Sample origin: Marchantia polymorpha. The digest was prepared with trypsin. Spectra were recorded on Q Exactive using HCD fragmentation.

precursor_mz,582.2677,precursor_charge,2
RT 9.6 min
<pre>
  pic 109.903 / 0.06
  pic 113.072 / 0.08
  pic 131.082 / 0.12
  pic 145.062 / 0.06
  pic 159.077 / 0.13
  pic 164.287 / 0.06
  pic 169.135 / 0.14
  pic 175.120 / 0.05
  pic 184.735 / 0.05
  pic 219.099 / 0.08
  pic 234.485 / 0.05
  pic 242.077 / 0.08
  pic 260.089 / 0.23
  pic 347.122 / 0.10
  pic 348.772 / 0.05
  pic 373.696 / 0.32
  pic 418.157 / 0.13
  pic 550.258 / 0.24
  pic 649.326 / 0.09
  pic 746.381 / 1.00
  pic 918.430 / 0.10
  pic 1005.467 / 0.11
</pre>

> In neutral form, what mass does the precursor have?
First m/z − 1.00728, then × 2: 1162.521 Da.

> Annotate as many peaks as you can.
175.120 is y1 +R, 550.258 is y5, 649.326 is y6 +V, 746.381 is y7 +P, 373.696 is y7^2, 918.430 is y9 +GD, 1005.467 is y10 +S, 159.077 is b2 +AS, 418.157 is b5 +SGD, 131.082 is a2, 145.062 is int(SG), 242.077 is int(SGD-18), 260.089 is int(SGD), 347.122 is int(SSGD)

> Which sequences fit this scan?
ASSGDPVSNSSR
Estimated confidence: 0.99
Also possible: none close

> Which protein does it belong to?
LsmAD domain-containing protein (Mp_7g15450, A0AAF6BZX9), residues 564 to 575 (other genes whose proteins hold it: 1).

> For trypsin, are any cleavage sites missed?
No, none.